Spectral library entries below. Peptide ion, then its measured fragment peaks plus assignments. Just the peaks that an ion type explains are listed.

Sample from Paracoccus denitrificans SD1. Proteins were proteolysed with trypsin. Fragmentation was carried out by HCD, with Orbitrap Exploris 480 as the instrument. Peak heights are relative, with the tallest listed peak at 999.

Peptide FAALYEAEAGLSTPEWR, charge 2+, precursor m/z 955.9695
(136.076 447) <Imm-Y>
(175.118 402) <y1>
(219.113 387) <b2>
(290.149 999) <b3>
(361.196 291) <y2>
(587.286 481) <y4>
(688.337 344) <y5>
(775.369 665) <y6>
(945.474 924) <y8>
(1016.521 820) <y9>
(1145.556 598) <y10>
(1216.595 703) <y11>
(1345.632 562) <y12>
(1508.695 494) <y13>
ID confidence: 99%